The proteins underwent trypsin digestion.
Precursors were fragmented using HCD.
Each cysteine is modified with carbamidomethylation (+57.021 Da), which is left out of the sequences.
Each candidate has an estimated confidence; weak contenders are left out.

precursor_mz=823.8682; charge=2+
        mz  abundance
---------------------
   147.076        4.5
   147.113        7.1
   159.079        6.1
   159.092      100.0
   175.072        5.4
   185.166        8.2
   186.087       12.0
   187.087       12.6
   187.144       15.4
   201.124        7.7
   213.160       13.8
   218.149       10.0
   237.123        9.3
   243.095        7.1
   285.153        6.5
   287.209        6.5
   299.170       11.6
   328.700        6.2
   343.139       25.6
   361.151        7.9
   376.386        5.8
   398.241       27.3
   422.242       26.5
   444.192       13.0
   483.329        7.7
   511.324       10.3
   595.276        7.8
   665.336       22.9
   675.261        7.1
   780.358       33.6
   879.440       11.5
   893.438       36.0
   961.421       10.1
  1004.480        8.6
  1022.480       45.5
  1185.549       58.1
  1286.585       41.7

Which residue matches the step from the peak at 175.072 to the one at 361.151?
With a residue mass of 186.079, tryptophan (W) matches the gap of 186.079.

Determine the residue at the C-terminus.
That is lysine (K).

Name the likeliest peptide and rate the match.
SSWTYELDENGFAK - 99%

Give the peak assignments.
a2 147.076
y1 147.113
imm. W 159.092
b2 175.072
y2-NH3 201.124
y2 218.149
b3-H2O 343.139
b3 361.151
y4 422.242
b4-H2O 444.192
y6 665.336
y7 780.358
y8 893.438
y9-H2O 1004.480
y9 1022.480
y10 1185.549
y11 1286.585

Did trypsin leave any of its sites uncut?
No missed sites.

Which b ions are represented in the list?
b2 and b3.

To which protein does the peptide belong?
Formate dehydrogenase-O major subunit (fdoG, P32176, Escherichia coli), residues 336 to 349.